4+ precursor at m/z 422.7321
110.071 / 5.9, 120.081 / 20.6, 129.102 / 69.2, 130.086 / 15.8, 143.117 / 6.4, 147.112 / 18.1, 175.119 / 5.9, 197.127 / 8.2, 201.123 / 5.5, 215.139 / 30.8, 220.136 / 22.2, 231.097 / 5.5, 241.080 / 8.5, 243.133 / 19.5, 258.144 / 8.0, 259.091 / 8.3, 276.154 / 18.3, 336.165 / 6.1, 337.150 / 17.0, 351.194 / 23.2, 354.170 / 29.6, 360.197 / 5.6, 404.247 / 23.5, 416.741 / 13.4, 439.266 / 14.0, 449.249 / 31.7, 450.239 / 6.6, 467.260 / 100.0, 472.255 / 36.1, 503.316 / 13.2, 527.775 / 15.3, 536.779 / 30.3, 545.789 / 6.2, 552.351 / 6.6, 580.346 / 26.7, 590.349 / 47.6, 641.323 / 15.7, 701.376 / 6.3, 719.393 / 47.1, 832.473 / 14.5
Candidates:
1. ENKILEEIESVKEK (prob. 0.99)
Modifications: none | Calculated monoisotopic mass: 1686.9040 Da | Matched intensity: 77% | Cleavages seen: 8 of 13 | Observed mass: 1686.899 Da
Fragment assignments: 129.102 y1-H2O; 130.086 y1-NH3; 147.112 y1; 215.139 int. LE-CO; 231.097 int. EE-CO; 241.080 int. EE-H2O; 243.133 int. LE; 258.144 y2-H2O; 259.091 int. EE; 276.154 y2; 351.194 y6-H2O^2+; 354.170 b3-H2O; 360.197 y6^2+; 404.247 y3; 416.741 y7^2+; 467.260 b4-H2O; 472.255 y8-H2O^2+; 503.316 y4; 536.779 y9-H2O^2+; 545.789 y9^2+; 580.346 b5-H2O; 590.349 y5; 701.376 y6-H2O; 719.393 y6; 832.473 y7

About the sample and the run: Sample: Homo sapiens. Enzyme: trypsin. Note that fragmentation was by HCD.